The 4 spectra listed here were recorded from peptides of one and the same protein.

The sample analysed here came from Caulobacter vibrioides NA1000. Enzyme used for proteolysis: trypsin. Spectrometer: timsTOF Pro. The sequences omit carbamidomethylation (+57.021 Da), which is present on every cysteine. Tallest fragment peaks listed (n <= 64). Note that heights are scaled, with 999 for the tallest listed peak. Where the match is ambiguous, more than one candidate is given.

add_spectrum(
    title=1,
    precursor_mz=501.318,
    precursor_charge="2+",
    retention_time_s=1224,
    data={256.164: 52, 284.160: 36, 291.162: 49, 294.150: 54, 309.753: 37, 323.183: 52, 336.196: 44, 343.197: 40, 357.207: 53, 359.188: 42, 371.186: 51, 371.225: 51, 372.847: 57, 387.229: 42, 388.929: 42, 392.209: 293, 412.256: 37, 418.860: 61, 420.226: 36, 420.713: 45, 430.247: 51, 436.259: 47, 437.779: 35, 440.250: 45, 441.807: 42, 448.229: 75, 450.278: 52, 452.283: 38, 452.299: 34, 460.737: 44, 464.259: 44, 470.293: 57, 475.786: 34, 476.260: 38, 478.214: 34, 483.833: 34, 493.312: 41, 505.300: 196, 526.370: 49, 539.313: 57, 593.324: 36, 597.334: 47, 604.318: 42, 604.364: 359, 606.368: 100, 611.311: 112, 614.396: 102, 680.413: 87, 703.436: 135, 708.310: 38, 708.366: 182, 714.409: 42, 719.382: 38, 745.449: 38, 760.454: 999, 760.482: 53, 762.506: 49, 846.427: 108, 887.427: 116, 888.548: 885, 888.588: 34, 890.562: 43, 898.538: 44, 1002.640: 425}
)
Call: IKGVVITSGK (prob. 0.99)
Annotation: 760.45: y8; 888.55: y9; 604.36: y6; 392.21: y4; 505.30: y5; 703.44: y7; 256.16: int(GVV); 291.16: y3; 436.26: y9-NH3(2+)

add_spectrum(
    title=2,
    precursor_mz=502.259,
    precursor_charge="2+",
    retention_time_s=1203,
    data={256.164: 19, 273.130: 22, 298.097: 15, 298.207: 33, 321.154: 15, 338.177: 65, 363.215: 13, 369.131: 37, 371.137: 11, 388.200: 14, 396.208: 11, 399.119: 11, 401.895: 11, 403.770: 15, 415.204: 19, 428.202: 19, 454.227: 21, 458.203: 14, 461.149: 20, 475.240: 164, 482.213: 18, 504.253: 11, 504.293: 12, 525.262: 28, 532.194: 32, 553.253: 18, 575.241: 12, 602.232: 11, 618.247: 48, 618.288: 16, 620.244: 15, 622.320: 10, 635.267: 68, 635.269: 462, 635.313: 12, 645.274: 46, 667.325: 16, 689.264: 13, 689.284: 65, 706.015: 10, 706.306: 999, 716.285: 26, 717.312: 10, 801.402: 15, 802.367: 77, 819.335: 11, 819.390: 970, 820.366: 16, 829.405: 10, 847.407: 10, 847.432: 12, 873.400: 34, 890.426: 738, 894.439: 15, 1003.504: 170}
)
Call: IALACHYR (prob. 0.99)
Annotation: 706.31: y5; 819.39: y6; 890.43: y7; 635.27: y4; 1003.50: precursor; 475.24: y3; 802.37: y6-NH3; 338.18: y2; 689.28: y5-NH3; 618.25: y4-NH3; 369.13: int(ACH); 873.40: y7-NH3; 298.21: b3; 532.19: int(ACHY); 256.16: int(ALA); 415.20: b7(2+); 482.21: int(LACH); 298.10: int(CH); 801.40: a7; 321.15: y2-NH3; 829.41: b7

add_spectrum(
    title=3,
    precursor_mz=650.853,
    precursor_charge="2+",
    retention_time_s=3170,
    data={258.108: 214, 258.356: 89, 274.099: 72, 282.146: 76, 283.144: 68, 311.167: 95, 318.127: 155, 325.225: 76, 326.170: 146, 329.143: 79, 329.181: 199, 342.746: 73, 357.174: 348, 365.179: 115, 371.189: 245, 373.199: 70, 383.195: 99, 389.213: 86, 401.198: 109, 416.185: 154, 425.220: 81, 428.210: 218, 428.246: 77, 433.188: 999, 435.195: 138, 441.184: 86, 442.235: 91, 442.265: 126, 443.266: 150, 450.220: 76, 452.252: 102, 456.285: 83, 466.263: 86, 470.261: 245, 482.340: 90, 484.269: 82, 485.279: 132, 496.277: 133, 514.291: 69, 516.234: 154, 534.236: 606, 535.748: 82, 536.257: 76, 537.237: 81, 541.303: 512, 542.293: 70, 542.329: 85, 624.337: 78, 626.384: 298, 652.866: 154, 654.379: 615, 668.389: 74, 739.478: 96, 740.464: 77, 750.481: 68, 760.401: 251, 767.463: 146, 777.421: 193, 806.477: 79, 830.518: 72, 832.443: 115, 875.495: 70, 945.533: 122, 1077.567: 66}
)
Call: ADAVLALITPTTD (prob. 0.99)
Annotation: 433.19: y4; 654.38: b7; 534.24: y5; 541.30: b6; 357.17: b4; 626.38: a7; 760.40: y7; 470.26: b5; 258.11: b3; 329.18: a4; 318.13: y3-H2O; 516.23: y5-H2O; 767.46: b8; 442.27: a5; 401.20: int(TPTT); 452.25: b5-H2O

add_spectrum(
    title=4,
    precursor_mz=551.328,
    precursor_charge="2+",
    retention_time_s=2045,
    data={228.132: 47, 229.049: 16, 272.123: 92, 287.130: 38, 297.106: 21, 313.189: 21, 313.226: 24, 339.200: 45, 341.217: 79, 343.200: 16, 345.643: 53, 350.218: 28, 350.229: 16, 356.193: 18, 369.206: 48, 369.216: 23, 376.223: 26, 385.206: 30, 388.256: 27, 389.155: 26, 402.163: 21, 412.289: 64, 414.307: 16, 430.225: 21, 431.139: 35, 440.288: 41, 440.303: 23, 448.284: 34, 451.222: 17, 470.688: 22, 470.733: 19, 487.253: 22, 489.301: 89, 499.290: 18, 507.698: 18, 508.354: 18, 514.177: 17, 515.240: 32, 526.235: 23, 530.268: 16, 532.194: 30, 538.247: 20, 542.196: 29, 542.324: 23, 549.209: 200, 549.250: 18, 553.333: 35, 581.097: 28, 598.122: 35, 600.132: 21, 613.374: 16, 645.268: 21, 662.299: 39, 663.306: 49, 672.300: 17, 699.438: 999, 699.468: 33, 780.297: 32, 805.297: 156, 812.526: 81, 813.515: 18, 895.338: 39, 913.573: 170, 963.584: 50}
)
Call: TSTLPITGLAK (prob. 0.99)
Annotation: 699.44: y7; 913.57: y9; 272.12: b3-H2O; 489.30: y5; 812.53: y8; 341.22: y7-H2O(2+); 553.33: int(PITGLA); 448.28: y9-H2O(2+); 385.21: b4-H2O; 350.22: y7(2+); 388.26: y4; 313.23: y3-H2O; 542.32: precursor-H2O(2+); 343.20: int(TGLA)

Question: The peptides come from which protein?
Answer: Multifunctional fatty acid oxidation complex subunit alpha FadJ (CCNA_00074, A0A0H3C4F3).

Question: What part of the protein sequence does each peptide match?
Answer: IKGVVITSGK (49-58), IALACHYR (127-134), ADAVLALITPTTD (384-396), TSTLPITGLAK (438-448).

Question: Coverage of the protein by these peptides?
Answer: Sequence coverage is 6% (42 of 733 residues).